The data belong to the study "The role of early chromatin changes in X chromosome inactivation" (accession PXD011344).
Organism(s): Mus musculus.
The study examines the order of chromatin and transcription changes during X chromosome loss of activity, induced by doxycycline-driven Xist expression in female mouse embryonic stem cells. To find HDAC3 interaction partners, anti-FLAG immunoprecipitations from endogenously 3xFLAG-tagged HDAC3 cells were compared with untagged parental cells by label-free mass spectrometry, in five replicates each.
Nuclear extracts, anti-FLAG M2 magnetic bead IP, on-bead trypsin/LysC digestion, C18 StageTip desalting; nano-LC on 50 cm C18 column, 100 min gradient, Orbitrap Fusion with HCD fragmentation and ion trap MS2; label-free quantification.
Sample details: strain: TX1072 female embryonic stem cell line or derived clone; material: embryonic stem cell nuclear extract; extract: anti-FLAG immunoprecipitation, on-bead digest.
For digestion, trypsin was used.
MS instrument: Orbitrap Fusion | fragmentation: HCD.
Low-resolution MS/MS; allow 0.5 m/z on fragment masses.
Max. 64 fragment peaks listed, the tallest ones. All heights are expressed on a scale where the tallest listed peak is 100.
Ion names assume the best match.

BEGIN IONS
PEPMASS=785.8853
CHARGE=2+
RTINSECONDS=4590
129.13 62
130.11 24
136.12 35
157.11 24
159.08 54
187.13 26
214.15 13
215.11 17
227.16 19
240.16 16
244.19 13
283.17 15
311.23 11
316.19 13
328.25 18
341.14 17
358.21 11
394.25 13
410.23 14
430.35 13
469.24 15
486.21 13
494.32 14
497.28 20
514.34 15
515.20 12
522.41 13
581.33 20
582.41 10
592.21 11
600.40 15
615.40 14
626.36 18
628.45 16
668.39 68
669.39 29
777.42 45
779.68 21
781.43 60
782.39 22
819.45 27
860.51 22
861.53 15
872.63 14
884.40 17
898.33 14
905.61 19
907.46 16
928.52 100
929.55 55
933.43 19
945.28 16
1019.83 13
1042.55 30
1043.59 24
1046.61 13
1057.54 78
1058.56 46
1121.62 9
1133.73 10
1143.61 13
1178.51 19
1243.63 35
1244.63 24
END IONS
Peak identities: y4+ at 494.32; y5+ at 581.33; y6+ at 668.39; y7+ at 781.43; y8+ at 928.52; y9+ at 1057.54; y10+ at 1243.63; b2+ at 157.11; b3+ at 214.15; b4+ at 328.25; b5+ at 514.34; b4-NH3+ at 311.23; b5-NH3+ at 497.28; b6-NH3+ at 626.36; a2+ at 129.13; a5+ at 486.21; a6+ at 615.40; imm(W) at 159.08; y6+ M+1 at 669.39; y7+ M+1 at 782.39; y8+ M+1 at 929.55; y9+ M+1 at 1058.56; y10+ M+1 at 1244.63
Shortlist:
1. GVGNWEFISSATFR (high, 99%)
PTMs: none; Intensity explained: 53%; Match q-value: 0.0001; Protein: Centrosome-associated protein ALMS1 (Alms1, Q8K4E0); Protein positions: 1506-1519; Species: Mus musculus